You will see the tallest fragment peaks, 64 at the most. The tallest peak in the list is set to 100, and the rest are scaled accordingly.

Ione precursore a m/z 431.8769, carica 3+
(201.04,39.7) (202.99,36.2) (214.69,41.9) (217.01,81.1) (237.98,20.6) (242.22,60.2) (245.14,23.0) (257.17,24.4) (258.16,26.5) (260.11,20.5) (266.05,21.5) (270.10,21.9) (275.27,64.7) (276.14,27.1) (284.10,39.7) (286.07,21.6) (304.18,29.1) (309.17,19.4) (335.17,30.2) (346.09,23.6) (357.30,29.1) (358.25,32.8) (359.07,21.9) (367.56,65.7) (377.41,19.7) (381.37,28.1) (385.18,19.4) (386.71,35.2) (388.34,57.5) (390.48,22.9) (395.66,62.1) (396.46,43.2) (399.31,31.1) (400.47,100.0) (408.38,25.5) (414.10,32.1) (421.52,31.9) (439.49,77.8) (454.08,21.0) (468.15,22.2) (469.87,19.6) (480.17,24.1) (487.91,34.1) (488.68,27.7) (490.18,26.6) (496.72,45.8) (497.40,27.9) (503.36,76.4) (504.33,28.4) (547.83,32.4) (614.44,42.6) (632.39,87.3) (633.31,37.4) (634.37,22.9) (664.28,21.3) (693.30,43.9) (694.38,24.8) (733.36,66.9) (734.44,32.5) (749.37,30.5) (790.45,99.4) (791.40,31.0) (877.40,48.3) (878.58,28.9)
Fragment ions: 201.04 = b2, 258.16 = y2-NH3, 275.27 = y2, 284.10 = b3-H2O, 367.56 = y6^2, 388.34 = y3, 395.66 = y7^2, 439.49 = y8^2, 496.72 = y9^2, 503.36 = y4, 504.33 = y4+i, 632.39 = y5, 633.31 = y5+i, 733.36 = y6, 734.44 = y6+i, 790.45 = y7, 791.40 = y7+i, 877.40 = y8, 878.58 = y8+i
Leading candidate: EATDSGTEDLKK
Estimated confidence: high, 99%
Modifications: none; Elemental formula: C52H88N14O24; Calculated monoisotopic mass: 1292.6096 Da; Bonds covered: 9 of 11; Observed mass: 1292.609 Da; Residues whose order the peaks leave open: E1-A2

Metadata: In terms of species, the sample is from Arabidopsis thaliana. Sample details: genotype: DCS5 overexpression (YFP tag); treatment: immunoprecipitation bait DCS5 (YFP tag). Protease for the digest: trypsin. The spectra come from Orbitrap Fusion, and fragmentation was by HCD. Expect fragment mass errors of up to 0.5 m/z.